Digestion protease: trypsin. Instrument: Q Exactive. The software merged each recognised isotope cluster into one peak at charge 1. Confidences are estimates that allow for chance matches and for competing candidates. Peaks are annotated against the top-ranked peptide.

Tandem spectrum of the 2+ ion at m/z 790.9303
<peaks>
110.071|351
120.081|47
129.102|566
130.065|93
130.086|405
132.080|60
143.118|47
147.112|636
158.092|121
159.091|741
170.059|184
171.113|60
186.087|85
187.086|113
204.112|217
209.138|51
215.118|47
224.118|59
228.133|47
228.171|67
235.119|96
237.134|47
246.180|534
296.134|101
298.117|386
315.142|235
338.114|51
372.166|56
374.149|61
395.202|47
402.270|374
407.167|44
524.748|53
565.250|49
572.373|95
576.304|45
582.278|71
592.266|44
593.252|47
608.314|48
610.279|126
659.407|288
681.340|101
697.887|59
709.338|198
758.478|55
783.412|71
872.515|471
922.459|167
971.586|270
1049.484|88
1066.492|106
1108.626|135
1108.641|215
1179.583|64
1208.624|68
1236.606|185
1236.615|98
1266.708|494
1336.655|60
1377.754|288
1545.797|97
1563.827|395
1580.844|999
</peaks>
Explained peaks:
- y1 +K, 147.11
- y2 +V, 246.18
- y4 +GV, 402.27
- y6 +GI, 572.37
- y7 +S, 659.41
- y8 +V, 758.48
- y9 +N, 872.52
- y10 +V, 971.59
- y11 +H, 1108.64
- y13 +GT, 1266.71
- y14^2 +Q, 697.89
- b2 +WQ, 315.14
- b3 +G, 372.17
- b5 +TH, 610.28
- b6 +V, 709.34
- b8 +NV, 922.46
- b10 +SG, 1066.49
- b11 +I, 1179.58
- b12 +G, 1236.62
- y1-H2O, 129.10
- y1-NH3, 130.09
- y2-H2O, 228.17
- y14-NH3, 1377.75
- b2-NH3, 298.12
- b5-H2O, 592.27
- b5-NH3, 593.25
- b10-NH3, 1049.48
- b10-H2O^2, 524.75
- a5, 582.28
- a6, 681.34
- prec, 1580.84
- internal-GI-CO, 143.12
- internal-QG-CO, 158.09
- internal-GI, 171.11
- internal-QG, 186.09
- internal-HV-CO, 209.14
- internal-GIG, 228.13
- internal-HV, 237.13
- internal-GTH, 296.13
- internal-GTHV, 395.20
- imm H, 110.07
- imm W, 159.09
Candidate peptides:
1. WQGTHVNVSGIGVVK 99%
Modifications: none
Calculated monoisotopic mass: 1579.8471 Da
Precursor mass error: -0.6 ppm
Matched intensity: 81%
Cleavages seen: 14 of 14
Observed mass: 1579.846 Da